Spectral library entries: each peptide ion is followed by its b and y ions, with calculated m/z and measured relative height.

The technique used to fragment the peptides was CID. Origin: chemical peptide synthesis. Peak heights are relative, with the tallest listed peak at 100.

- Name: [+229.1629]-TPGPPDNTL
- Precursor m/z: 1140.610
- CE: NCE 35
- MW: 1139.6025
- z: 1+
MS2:
mass = 331.218, abundance = 2, assignment = b1
mass = 485.292, abundance = 2, assignment = b3
mass = 559.272, abundance = 2, assignment = y5
mass = 656.325, abundance = 41, assignment = y6
mass = 679.398, abundance = 2, assignment = b5
mass = 713.346, abundance = 3, assignment = y7
mass = 794.425, abundance = 38, assignment = b6
mass = 810.399, abundance = 100, assignment = y8
mass = 908.468, abundance = 5, assignment = b7
mass = 1009.515, abundance = 7, assignment = b8
END

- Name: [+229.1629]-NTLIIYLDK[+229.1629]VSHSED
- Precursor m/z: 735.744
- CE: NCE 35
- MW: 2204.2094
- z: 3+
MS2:
mass = 287.609, abundance = 1, assignment = y5 2+
mass = 344.213, abundance = 3, assignment = b1
mass = 350.119, abundance = 2, assignment = y3
mass = 445.261, abundance = 5, assignment = b2
mass = 487.178, abundance = 14, assignment = y4
mass = 515.772, abundance = 12, assignment = y7 2+
mass = 558.345, abundance = 12, assignment = b3
mass = 573.285, abundance = 3, assignment = y8 2+
mass = 574.210, abundance = 20, assignment = y5
mass = 629.827, abundance = 5, assignment = y9 2+
mass = 671.429, abundance = 32, assignment = b4
mass = 673.279, abundance = 14, assignment = y6
mass = 711.359, abundance = 9, assignment = y10 2+
mass = 766.976, abundance = 65, assignment = b9 2+
mass = 767.901, abundance = 14, assignment = y11 2+
mass = 784.513, abundance = 27, assignment = b5
mass = 816.510, abundance = 100, assignment = b10 2+
mass = 824.443, abundance = 3, assignment = y12 2+
mass = 860.026, abundance = 88, assignment = b11 2+
mass = 880.985, abundance = 2, assignment = y13 2+
mass = 928.556, abundance = 14, assignment = b12 2+
mass = 931.509, abundance = 3, assignment = y14 2+
mass = 947.576, abundance = 11, assignment = b6
mass = 972.072, abundance = 2, assignment = b13 2+
mass = 1030.537, abundance = 4, assignment = y7
mass = 1060.660, abundance = 3, assignment = b7
mass = 1145.564, abundance = 7, assignment = y8
mass = 1175.687, abundance = 15, assignment = b8
mass = 1258.648, abundance = 3, assignment = y9
mass = 1421.711, abundance = 2, assignment = y10
END

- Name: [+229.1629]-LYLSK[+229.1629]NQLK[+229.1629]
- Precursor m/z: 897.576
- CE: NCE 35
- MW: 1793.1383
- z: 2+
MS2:
mass = 343.254, abundance = 26, assignment = b1
mass = 376.276, abundance = 100, assignment = y1
mass = 489.360, abundance = 17, assignment = y2
mass = 506.318, abundance = 34, assignment = b2
mass = 544.863, abundance = 20, assignment = y5 2+
mass = 588.379, abundance = 6, assignment = y6 2+
mass = 589.371, abundance = 16, assignment = b6 2+
mass = 617.418, abundance = 22, assignment = y3
mass = 619.402, abundance = 16, assignment = b3
mass = 644.921, abundance = 10, assignment = y7 2+
mass = 653.400, abundance = 25, assignment = b7 2+
mass = 706.434, abundance = 30, assignment = b4
mass = 709.942, abundance = 16, assignment = b8 2+
mass = 726.453, abundance = 75, assignment = y8 2+
mass = 731.461, abundance = 28, assignment = y4
mass = 1063.692, abundance = 12, assignment = b5
mass = 1088.719, abundance = 13, assignment = y5
mass = 1175.751, abundance = 68, assignment = y6
mass = 1177.734, abundance = 5, assignment = b6
mass = 1288.835, abundance = 7, assignment = y7
mass = 1418.877, abundance = 36, assignment = b8
mass = 1451.899, abundance = 27, assignment = y8
END

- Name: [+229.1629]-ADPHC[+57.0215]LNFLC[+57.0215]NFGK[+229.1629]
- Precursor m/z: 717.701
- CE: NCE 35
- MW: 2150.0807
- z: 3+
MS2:
mass = 301.207, abundance = 2, assignment = b1
mass = 376.276, abundance = 18, assignment = y1
mass = 405.692, abundance = 2, assignment = b5 2+
mass = 416.234, abundance = 72, assignment = b2
mass = 427.723, abundance = 2, assignment = y5 2+
mass = 433.297, abundance = 19, assignment = y2
mass = 462.234, abundance = 3, assignment = b6 2+
mass = 513.287, abundance = 2, assignment = b3
mass = 519.255, abundance = 9, assignment = b7 2+
mass = 580.366, abundance = 10, assignment = y3
mass = 592.790, abundance = 25, assignment = b8 2+
mass = 614.821, abundance = 2, assignment = y8 2+
mass = 649.332, abundance = 23, assignment = b9 2+
mass = 650.346, abundance = 10, assignment = b4
mass = 671.363, abundance = 2, assignment = y9 2+
mass = 694.409, abundance = 19, assignment = y4
mass = 729.347, abundance = 6, assignment = b10 2+
mass = 751.378, abundance = 3, assignment = y10 2+
mass = 786.368, abundance = 8, assignment = b11 2+
mass = 810.377, abundance = 2, assignment = b5
mass = 819.908, abundance = 2, assignment = y11 2+
mass = 854.439, abundance = 19, assignment = y5
mass = 859.903, abundance = 19, assignment = b12 2+
mass = 868.434, abundance = 100, assignment = y12 2+
mass = 888.413, abundance = 8, assignment = b13 2+
mass = 923.461, abundance = 2, assignment = b6
mass = 967.523, abundance = 10, assignment = y6
mass = 1037.504, abundance = 2, assignment = b7
mass = 1114.592, abundance = 3, assignment = y7
mass = 1228.635, abundance = 2, assignment = y8
mass = 1297.656, abundance = 2, assignment = b9
END

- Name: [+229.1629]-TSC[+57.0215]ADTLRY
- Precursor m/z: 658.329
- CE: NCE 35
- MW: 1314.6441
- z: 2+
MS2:
mass = 331.218, abundance = 5, assignment = b1
mass = 338.182, abundance = 2, assignment = y2
mass = 418.250, abundance = 2, assignment = b2
mass = 451.266, abundance = 3, assignment = y3
mass = 552.314, abundance = 89, assignment = y4
mass = 567.792, abundance = 32, assignment = b8 2+
mass = 578.281, abundance = 8, assignment = b3
mass = 649.318, abundance = 29, assignment = b4
mass = 667.341, abundance = 4, assignment = y5
mass = 738.378, abundance = 3, assignment = y6
mass = 764.345, abundance = 100, assignment = b5
mass = 865.392, abundance = 13, assignment = b6
mass = 898.409, abundance = 4, assignment = y7
mass = 978.476, abundance = 9, assignment = b7
mass = 985.441, abundance = 10, assignment = y8
END

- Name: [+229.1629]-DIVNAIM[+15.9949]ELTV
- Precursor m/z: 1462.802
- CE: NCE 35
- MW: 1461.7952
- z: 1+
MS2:
mass = 671.393, abundance = 13, assignment = b4
mass = 855.514, abundance = 52, assignment = b6
mass = 1002.549, abundance = 25, assignment = b7
mass = 1131.592, abundance = 74, assignment = b8
mass = 1244.676, abundance = 100, assignment = b9
mass = 1345.724, abundance = 74, assignment = b10
END

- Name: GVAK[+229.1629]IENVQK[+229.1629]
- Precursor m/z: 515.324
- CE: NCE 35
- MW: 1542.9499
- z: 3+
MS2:
mass = 359.226, abundance = 7, assignment = y4 2+
mass = 376.276, abundance = 50, assignment = y1
mass = 414.263, abundance = 14, assignment = b6 2+
mass = 471.285, abundance = 21, assignment = b7 2+
mass = 480.290, abundance = 14, assignment = y6 2+
mass = 504.334, abundance = 100, assignment = y2
mass = 520.819, abundance = 7, assignment = b8 2+
mass = 585.392, abundance = 21, assignment = b4
mass = 603.403, abundance = 21, assignment = y3
mass = 658.919, abundance = 7, assignment = y7 2+
mass = 694.437, abundance = 14, assignment = y8 2+
mass = 698.476, abundance = 14, assignment = b5
mass = 717.446, abundance = 29, assignment = y4
mass = 827.519, abundance = 7, assignment = b6
mass = 846.488, abundance = 7, assignment = y5
END

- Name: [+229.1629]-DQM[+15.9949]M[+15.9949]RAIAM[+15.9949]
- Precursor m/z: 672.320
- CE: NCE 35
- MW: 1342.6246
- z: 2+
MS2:
mass = 237.090, abundance = 7, assignment = y2
mass = 345.197, abundance = 87, assignment = b1
mass = 362.678, abundance = 2, assignment = y6 2+
mass = 421.212, abundance = 7, assignment = y4
mass = 436.195, abundance = 3, assignment = y7 2+
mass = 462.217, abundance = 8, assignment = b5 2+
mass = 473.256, abundance = 7, assignment = b2
mass = 497.736, abundance = 10, assignment = b6 2+
mass = 500.225, abundance = 3, assignment = y8 2+
mass = 554.278, abundance = 43, assignment = b7 2+
mass = 577.313, abundance = 15, assignment = y5
mass = 589.797, abundance = 100, assignment = b8 2+
mass = 620.291, abundance = 12, assignment = b3
mass = 724.348, abundance = 2, assignment = y6
mass = 767.327, abundance = 2, assignment = b4
mass = 871.383, abundance = 15, assignment = y7
mass = 923.428, abundance = 2, assignment = b5
mass = 994.465, abundance = 2, assignment = b6
mass = 999.442, abundance = 53, assignment = y8
mass = 1107.549, abundance = 7, assignment = b7
mass = 1178.586, abundance = 7, assignment = b8
END